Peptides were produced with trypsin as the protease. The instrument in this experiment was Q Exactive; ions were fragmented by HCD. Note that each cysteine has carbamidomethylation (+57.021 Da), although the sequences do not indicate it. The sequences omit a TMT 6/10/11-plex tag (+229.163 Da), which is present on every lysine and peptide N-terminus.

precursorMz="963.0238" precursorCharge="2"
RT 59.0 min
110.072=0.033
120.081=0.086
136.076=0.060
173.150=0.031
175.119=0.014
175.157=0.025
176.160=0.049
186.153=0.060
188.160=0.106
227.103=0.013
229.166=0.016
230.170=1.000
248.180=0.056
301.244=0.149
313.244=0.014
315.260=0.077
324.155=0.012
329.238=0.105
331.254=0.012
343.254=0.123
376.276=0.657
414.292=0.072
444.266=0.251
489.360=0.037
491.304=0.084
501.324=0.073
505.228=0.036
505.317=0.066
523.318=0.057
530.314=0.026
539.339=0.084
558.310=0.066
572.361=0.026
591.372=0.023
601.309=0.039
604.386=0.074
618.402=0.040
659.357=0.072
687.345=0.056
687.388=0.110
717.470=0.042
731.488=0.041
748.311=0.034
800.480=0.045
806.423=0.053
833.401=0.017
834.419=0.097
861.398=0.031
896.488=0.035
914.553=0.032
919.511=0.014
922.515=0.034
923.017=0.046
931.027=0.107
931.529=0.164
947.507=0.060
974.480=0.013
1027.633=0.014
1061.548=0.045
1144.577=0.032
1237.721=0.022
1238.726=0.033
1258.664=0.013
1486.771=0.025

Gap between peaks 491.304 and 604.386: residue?
That is a gap of 113.082, so it matches leucine or isoleucine (L/I) (residue mass 113.084).

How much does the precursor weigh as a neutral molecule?
Using (m/z − 1.00728) × 2, the mass is 1924.033 Da.

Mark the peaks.
376.276 is y1 +K, 491.304 is y2 +D, 604.386 is y3 +L, 717.470 is y4 +L, 329.238 is b1 +V, 444.266 is b2 +D, 558.310 is b3 +N, 687.345 is b4 +E, 834.419 is b5 +F, 947.507 is b6 +L, 1061.548 is b7 +N, 914.553 is y6-64, 1027.633 is y7-64, 1144.577 is b8-64, 301.244 is a1, 530.314 is a3, 659.357 is a4, 806.423 is a5, 919.511 is a6, 931.027 is parent-64^2, 120.081 is F immonium, 230.170 is intact tag, 931.529 is parent-64^2 iso1

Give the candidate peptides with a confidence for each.
VDNEFLNM(+15.99)LLDK
Reliability: high
Could also be: none found
Looks chimeric with: LASADIETYLLEK, charge 2, m/z 962.56; its peaks: 414.292 is b2, 501.324 is b3, 505.317 is y2, 572.361 is b4, 618.402 is y3, 687.388 is b5, 731.488 is y4, 1237.721 is y8